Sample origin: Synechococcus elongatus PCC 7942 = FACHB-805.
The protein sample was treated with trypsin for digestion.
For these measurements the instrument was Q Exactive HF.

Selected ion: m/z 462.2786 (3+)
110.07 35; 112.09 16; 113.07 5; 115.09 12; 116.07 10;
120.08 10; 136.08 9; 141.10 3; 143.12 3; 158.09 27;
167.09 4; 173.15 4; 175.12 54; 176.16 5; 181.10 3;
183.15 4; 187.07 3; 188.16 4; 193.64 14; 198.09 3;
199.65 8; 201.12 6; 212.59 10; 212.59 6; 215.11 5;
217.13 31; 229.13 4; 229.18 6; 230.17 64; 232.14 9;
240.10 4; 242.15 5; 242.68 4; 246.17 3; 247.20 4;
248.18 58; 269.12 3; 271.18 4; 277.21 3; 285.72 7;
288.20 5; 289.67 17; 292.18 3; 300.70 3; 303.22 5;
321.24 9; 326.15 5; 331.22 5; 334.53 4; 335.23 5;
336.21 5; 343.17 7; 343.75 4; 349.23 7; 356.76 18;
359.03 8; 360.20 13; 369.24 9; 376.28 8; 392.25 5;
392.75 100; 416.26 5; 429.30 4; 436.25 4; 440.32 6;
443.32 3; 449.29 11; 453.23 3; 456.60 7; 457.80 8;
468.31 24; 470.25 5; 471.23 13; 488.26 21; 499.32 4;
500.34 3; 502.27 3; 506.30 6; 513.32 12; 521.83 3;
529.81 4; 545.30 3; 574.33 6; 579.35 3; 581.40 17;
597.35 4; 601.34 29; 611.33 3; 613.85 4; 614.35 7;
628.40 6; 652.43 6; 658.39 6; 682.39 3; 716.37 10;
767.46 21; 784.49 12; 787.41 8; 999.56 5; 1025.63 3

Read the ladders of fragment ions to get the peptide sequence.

Precursor neutral mass is 1383.814 Da (m/z 462.2786, charge state 3+).

y ladder, read from the C-terminal end, beginning with water plus a proton (19.018):
y1 175.12: +156.10 = R
y2 232.14: +57.02 = G
y3 360.20: +128.06 = Q
y4 488.26: +128.06 = Q
y5 601.34: +113.08 = L/I
y6 716.37: +115.03 = D
y7 787.41: +71.04 = A
y9 999.56: +212.15 = possibly L/I + V
Gap from the last y ion to MH+: 385.26 = R with the terminal +229.16

b fragments, read from the N-terminus, starting with one proton (1.007):
b? 784.49: +783.48 = a gap, not read here
b? 1025.63: +241.14 = possibly L/I + Q
Gap from the last b ion to MH+ - H2O: 341.18 = a gap, not read here

What the steps support is [TMT6plex]-R<gap 212.15>ADLQQGR; they leave the rest open. L is written for L/I.

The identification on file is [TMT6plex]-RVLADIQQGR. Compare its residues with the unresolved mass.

VL weighs 212.152, for the gap of 212.15.
The peptide's calculated mass is 1383.815 Da.

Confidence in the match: firm, 99%
Labelled peaks:
  112.09 imm(R-NH3)
  158.09 y1-NH3
  175.12 y1
  187.07 internal AD
  193.64 b1²⁺
  215.11 y2-NH3
  230.17 whole tag
  232.14 y2
  242.15 internal IQ
  335.23 b4²⁺
  343.17 y3-NH3
  360.20 y3
  392.75 b5²⁺
  449.29 b6²⁺
  456.60 prec-NH3³⁺
  468.31 b2-NH3
  470.25 y4-H2O
  471.23 y4-NH3
  488.26 y4
  513.32 b7²⁺
  581.40 b3-NH3
  597.35 b9-NH3²⁺
  601.34 y5
  652.43 b4-NH3
  716.37 y6
  767.46 b5-NH3
  784.49 b5
  787.41 y7
  999.56 y9
  1025.63 b7